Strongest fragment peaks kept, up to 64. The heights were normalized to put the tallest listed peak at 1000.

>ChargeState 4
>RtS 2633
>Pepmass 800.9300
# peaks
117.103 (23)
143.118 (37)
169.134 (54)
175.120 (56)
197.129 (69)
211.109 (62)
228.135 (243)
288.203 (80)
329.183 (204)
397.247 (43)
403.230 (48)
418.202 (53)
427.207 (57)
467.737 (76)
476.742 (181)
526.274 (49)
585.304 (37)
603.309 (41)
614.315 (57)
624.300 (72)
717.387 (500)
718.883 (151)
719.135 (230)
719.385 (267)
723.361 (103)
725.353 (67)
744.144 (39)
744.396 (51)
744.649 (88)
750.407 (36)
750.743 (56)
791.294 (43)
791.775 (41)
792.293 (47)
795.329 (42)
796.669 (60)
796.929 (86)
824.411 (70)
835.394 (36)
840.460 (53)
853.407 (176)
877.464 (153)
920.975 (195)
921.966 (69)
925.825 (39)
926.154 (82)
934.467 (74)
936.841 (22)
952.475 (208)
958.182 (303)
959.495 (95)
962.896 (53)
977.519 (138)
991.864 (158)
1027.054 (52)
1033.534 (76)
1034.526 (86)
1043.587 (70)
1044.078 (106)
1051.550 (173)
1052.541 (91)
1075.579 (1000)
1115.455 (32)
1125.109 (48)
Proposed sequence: VQTPPGGSEVVPVISPM[+15.9949]YQLHKPLAEGTPR
How sure: 0.90
Modified residues: oxidation on M17; Molecular formula: C143H230N38O43S; Calculated monoisotopic mass: 3199.6700 Da; Error: +6.5 ppm; Matched intensity: 74%; Bonds covered: 12 of 29; Protein: DNA-binding protein Ikaros (IKZF1, Q13422); Residues: 331-360; Species: Homo sapiens; Stretches of unproven order: V1-Q2, P5-E9, P16-K22, P23-P29
Annotation: 169.13 -> internal VP-CO; 175.12 -> y1; 197.13 -> internal VP; 211.11 -> b2-NH3; 228.14 -> b2; 329.18 -> b3; 397.25 -> internal PVIS; 585.30 -> y15+++; 614.32 -> y16+++; 717.39 -> y19+++; 718.88 -> y27++++; 719.14 -> y27++++ iso1; 719.39 -> y27++++ iso2; 744.14 -> y28++++; 744.40 -> y28++++ iso1; 744.65 -> y28++++ iso2; 750.41 -> y20+++; 750.74 -> y20+++ iso1; 796.67 -> prec-NH3++++; 835.39 -> b9-H2O; 840.46 -> y8; 853.41 -> b9; 877.46 -> y15++; 920.98 -> y16++; 925.83 -> y26+++; 926.15 -> y26+++ iso1; 934.47 -> b10-H2O; 952.48 -> b10; 958.18 -> y27+++; 977.52 -> y17++; 991.86 -> y28+++; 1027.05 -> y18++; 1033.53 -> b11-H2O; 1051.55 -> b11; 1075.58 -> y19++; 1125.11 -> y20++

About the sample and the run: The sample was sourced from Homo sapiens. Fragmentation type: HCD.